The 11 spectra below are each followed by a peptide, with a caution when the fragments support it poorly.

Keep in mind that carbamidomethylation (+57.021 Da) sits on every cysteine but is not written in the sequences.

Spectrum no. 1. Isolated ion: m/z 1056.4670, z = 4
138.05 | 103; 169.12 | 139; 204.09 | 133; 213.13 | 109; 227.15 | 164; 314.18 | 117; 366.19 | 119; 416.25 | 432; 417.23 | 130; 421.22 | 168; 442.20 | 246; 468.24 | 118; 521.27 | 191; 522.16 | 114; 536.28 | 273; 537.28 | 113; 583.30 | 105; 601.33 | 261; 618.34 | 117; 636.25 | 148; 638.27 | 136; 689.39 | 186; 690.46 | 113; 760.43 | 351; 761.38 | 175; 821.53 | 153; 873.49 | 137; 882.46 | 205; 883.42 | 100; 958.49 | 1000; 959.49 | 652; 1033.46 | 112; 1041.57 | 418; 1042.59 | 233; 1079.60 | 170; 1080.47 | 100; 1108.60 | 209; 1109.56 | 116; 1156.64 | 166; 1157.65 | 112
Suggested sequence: unknown

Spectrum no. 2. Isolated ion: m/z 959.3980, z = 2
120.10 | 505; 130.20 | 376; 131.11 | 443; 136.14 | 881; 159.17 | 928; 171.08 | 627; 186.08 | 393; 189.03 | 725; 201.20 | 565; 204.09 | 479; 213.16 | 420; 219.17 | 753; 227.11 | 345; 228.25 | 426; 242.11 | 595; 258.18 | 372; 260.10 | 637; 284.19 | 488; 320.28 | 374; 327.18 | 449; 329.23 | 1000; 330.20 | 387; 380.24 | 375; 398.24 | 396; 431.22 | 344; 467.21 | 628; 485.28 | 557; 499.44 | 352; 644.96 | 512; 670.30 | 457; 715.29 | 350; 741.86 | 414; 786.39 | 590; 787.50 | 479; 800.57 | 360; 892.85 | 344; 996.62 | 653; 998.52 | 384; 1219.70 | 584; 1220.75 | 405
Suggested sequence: SATSSS[Phospho]PGS[Phospho]PIHSLETSL (45%); SATS[Phospho]SSPGS[Phospho]PIHSLETSL (10%); SATS[Phospho]SSPGS[Phospho]PLHSLETSL (10%); SATSS[Phospho]SPGS[Phospho]PIHSLETSL (5%)
Fragment assignments under the best match: 219.17: y2 +SL | 320.28: y3 +T | 786.39: y7 | 996.62: y9 +PI | 159.17: b2 +SA | 260.10: b3 +T | 1219.70: y12-H3PO4 | 242.11: b3-H2O | 131.11: a2 | 1220.75: y12-H3PO4 isotope

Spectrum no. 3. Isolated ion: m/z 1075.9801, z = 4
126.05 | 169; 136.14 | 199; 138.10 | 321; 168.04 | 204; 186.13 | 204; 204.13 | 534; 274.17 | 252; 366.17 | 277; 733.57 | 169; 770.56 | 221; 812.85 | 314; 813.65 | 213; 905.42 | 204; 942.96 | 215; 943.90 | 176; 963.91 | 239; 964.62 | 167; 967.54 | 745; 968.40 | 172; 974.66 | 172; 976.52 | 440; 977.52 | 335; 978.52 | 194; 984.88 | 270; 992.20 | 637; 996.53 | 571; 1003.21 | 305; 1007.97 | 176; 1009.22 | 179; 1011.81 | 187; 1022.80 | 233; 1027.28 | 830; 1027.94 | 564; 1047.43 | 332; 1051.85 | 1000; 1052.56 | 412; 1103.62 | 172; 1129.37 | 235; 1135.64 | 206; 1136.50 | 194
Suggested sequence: not identified

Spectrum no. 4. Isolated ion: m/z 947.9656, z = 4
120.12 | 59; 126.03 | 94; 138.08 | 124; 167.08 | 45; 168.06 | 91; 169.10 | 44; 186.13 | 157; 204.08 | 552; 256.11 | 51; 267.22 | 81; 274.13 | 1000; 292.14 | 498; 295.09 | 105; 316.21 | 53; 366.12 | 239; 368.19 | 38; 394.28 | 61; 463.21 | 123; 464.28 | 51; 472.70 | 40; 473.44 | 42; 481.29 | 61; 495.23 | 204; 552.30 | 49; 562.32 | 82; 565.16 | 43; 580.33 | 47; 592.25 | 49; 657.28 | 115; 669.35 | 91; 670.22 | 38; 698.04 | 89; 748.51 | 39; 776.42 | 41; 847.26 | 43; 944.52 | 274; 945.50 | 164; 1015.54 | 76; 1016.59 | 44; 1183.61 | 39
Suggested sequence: not identified

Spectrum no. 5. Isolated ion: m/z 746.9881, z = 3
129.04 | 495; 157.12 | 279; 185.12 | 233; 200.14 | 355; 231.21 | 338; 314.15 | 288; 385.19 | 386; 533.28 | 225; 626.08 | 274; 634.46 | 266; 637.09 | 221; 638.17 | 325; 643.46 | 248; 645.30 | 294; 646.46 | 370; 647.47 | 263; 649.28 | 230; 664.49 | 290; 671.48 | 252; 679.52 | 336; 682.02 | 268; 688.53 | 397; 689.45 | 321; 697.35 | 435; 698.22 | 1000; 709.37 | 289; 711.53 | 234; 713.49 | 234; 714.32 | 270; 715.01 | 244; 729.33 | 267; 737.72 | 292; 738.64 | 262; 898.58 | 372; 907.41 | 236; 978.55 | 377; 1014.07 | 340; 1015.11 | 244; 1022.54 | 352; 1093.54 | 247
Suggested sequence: no confident match

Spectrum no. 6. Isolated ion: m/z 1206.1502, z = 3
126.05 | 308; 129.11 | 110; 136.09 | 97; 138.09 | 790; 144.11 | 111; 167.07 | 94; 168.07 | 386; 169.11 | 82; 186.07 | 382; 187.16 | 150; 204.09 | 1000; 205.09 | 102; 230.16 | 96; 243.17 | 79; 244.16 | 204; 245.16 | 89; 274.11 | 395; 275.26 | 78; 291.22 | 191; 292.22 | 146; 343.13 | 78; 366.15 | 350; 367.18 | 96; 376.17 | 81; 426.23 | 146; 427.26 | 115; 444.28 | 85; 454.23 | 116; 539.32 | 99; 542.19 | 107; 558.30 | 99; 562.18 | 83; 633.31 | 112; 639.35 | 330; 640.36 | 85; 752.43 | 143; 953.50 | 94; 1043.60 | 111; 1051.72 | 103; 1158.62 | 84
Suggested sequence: no confident match

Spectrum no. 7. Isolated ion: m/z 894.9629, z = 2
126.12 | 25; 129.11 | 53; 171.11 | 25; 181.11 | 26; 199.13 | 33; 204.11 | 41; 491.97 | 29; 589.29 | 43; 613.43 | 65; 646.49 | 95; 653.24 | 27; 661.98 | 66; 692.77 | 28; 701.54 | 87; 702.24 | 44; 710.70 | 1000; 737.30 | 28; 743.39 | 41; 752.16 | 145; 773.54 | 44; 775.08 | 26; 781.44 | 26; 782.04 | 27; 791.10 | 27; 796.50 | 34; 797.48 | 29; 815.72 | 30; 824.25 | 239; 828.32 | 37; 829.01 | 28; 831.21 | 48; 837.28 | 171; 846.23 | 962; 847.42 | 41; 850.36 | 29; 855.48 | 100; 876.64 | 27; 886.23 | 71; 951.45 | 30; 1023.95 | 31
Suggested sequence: STT[Phospho]PPPPPPRPPSRPK (80%); S[Phospho]TTPPPPPPRPPSRPK (10%); ST[Phospho]TPPPPPPRPPSRPK (5%)
The site of the modification is ambiguous.
Fragment assignments under the best match: 613.43: y11^2 | 661.98: y12^2 +P | 710.70: y13^2 +P | 855.48: b8 | 129.11: y1-H2O | 701.54: y13-H2O^2 | 752.16: y14-H3PO4^2 | 171.11: b2-H2O | 646.49: b13-H3PO4^2 | 837.28: b8-H2O or y7 | 846.23: prec-H3PO4^2

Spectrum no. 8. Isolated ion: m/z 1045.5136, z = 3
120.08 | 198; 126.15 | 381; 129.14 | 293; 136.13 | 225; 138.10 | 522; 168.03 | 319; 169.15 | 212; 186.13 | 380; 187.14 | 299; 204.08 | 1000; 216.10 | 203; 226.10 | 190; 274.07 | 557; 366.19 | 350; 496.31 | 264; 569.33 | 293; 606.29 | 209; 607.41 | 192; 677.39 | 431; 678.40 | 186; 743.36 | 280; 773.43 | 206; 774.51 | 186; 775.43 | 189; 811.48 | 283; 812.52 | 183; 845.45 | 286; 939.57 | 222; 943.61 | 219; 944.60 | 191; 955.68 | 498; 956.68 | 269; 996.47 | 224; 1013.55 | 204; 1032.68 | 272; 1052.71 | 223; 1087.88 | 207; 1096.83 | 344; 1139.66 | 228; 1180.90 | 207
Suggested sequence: none found

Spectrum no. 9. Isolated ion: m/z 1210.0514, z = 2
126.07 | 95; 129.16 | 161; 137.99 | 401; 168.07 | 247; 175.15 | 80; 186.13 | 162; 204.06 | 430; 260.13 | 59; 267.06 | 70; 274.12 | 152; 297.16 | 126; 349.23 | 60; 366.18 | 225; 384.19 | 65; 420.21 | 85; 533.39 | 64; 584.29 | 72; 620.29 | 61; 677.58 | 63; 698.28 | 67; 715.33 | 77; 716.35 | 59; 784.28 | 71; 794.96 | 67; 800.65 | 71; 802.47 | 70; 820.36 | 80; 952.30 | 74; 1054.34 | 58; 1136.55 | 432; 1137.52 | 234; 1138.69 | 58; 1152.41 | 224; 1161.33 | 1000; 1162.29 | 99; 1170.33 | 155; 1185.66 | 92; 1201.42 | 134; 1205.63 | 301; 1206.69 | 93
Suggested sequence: no reliable match

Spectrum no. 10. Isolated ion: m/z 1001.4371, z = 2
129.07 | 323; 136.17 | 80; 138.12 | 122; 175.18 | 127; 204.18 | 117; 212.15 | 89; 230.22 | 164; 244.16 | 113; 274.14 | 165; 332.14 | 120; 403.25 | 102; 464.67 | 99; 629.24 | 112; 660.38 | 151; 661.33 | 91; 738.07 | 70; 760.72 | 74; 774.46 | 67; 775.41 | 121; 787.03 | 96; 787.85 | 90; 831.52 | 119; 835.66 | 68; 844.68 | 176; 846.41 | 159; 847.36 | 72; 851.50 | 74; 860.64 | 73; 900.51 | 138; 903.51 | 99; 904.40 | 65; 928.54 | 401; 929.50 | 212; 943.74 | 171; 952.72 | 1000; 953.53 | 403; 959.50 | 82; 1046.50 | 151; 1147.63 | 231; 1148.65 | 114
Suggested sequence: TDDVS[Phospho]EKTSLADQEEVR (95%)
Modifications: phosphorylation on S5
Molecular formula: C77H129N22O38P
Error: +1.0 ppm
Share of listed intensity explained: 46%
Fragment assignments: 175.18: y1 +R | 274.14: y2 +V | 403.25: y3 +E | 660.38: y5 +QE | 775.41: y6 +D | 846.41: y7 +A | 959.50: y8 +L | 1046.50: y9 +S | 1147.63: y10 +T | 332.14: b3 +TDD | 844.68: y15-H3PO4^2 | 629.24: b6-H3PO4 | 952.72: prec-H3PO4^2 | 847.36: y7 isotope | 1148.65: y10 isotope

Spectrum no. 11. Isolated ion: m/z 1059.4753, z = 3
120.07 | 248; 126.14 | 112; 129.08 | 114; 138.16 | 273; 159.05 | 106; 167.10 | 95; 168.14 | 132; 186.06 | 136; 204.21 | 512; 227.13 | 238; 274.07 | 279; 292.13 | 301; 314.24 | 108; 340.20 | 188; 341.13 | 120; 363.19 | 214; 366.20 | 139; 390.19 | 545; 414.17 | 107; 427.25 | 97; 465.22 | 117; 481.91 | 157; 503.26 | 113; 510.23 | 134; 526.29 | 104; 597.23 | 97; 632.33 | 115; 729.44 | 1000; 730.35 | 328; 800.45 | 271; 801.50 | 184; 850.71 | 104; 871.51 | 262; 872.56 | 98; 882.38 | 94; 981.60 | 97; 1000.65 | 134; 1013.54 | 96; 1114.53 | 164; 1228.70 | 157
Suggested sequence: SGFAFSSSELLDNS[Phospho]PSEINNEAAPEIWGK (75%); SGFAFSSSELLDNSPS[Phospho]EINNEAAPEIWGK (20%)
The site of the modification is ambiguous.
Fragment assignments under the best match: 204.21: y2 +GK | 390.19: y3 +W | 503.26: y4 +I | 632.33: y5 +E | 729.44: y6 +P | 800.45: y7 +A | 871.51: y8 +A | 1000.65: y9 +E | 1114.53: y10 +N | 1228.70: y11 +N | 292.13: b3 +SGF | 363.19: b4 +A | 510.23: b5 +F | 597.23: b6 +S | 1013.54: b10 | 129.08: y1-H2O | 186.06: y2-H2O | 274.07: b3-H2O | 882.38: b9-H2O | 120.07: imm F | 159.05: imm W | 730.35: y6 isotope | 872.56: y8 isotope

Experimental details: This sample is of Homo sapiens origin. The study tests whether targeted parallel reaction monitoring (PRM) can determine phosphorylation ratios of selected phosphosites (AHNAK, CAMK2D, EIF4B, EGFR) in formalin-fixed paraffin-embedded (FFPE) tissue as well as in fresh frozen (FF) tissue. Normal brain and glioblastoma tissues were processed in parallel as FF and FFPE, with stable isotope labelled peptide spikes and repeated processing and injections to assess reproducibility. The instrument was Orbitrap Fusion Lumos. Expect fragment mass errors of up to 0.5 m/z.